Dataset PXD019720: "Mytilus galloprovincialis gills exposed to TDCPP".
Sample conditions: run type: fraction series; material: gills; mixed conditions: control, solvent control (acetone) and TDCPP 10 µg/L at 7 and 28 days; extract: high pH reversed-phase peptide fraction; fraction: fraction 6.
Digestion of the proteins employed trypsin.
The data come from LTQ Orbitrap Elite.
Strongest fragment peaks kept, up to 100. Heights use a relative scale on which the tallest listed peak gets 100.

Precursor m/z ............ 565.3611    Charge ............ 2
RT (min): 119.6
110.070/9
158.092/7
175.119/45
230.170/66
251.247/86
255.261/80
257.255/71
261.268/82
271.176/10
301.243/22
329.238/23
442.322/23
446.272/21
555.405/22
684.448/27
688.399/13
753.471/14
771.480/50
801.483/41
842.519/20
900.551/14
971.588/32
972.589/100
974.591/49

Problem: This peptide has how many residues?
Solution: The peptide is 8 residues long.

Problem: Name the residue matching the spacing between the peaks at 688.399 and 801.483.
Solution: The residue matching the gap of 113.084 is leucine or isoleucine (L/I), residue mass 113.084.

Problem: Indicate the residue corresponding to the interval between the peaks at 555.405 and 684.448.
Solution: The separation is 129.043, consistent with glutamate (E) at residue mass 129.043.

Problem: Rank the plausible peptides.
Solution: [+229.1629]-VLLESAIR - 99%

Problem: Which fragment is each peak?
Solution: 230.17 tag ion, 771.48 b5, 175.12 y1, 801.48 y7, 684.45 b4, 329.24 b1, 442.32 b2, 301.24 a1, 555.41 b3, 446.27 y4, 842.52 b6, 753.47 b5-H2O, 688.40 y6, 271.18 y2-NH3, 158.09 y1-NH3

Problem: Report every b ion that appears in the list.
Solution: b1, b2, b3, b4, b5 and b6.

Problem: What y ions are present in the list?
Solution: y1, y4, y6 and y7.

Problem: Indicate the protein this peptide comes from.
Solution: Aconitate hydratase (MGAL_10B028179, A0A8B6GTU2), residues 45 to 52.